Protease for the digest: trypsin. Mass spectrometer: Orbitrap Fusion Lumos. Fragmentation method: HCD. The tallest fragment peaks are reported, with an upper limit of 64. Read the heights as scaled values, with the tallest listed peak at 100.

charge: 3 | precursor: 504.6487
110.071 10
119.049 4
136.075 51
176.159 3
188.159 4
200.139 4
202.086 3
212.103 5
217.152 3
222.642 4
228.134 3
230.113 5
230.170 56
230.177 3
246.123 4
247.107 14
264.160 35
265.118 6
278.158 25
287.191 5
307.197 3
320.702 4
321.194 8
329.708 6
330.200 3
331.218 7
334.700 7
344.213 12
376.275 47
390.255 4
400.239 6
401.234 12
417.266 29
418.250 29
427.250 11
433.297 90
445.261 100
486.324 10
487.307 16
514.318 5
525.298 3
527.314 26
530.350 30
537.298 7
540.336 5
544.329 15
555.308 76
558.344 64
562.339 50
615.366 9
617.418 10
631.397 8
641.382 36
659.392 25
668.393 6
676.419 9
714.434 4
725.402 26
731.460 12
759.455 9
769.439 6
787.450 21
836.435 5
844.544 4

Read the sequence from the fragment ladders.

The precursor is at m/z 504.6487, its charge is 3+, and its neutral mass is 1510.924 Da.

Start at 19.018 (water plus a proton) and follow the y series from the C-terminus:
y1 376.275: +357.257 = K(+229.16)
y3 617.418: +241.143 = a gap consistent with L/I + Q
y4 731.460: +114.042 = N
y5 844.544: +113.084 = L/I
From the final y ion to the full peptide (MH+): 667.39 = a stretch of undetermined residues

b ladder, starting at 1.007 for a proton, read from the N-terminus:
b1 331.218: +330.211 = T with the terminal +229.16
b2 418.250: +87.032 = S
b3 555.308: +137.058 = H
b4 668.393: +113.085 = L/I

That gives (tmt)-TSHLLN[241.143 Da]K(tmt); these steps do not settle the rest. I and L are not distinguished.

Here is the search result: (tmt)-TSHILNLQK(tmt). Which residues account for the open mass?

- LQ: calculated 241.143, observed 241.143
Calculated mass 1510.924 Da; observed 1510.924 Da.

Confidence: 99%
Fragment matches:
m/z 376.275: y1
m/z 617.418: y3
m/z 731.460: y4
m/z 844.544: y5
m/z 331.218: b1
m/z 418.250: b2
m/z 555.308: b3
m/z 278.158: b3^2+
m/z 668.393: b4
m/z 334.700: b4^2+
m/z 486.324: y2-H2O
m/z 487.307: y2-NH3
m/z 714.434: y4-NH3
m/z 400.239: b2-H2O
m/z 537.298: b3-H2O
m/z 390.255: a2
m/z 527.314: a3
m/z 110.071: immonium H
m/z 230.170: whole tag
Apparently also in the isolation window: (tmt)-GGTLTQYEGK(tmt)/3 at m/z 504.62, with b2 344.213, y2 433.297, b3 445.261, b4 558.344, y3 562.339, b5 659.392, y4 725.402, b6 787.450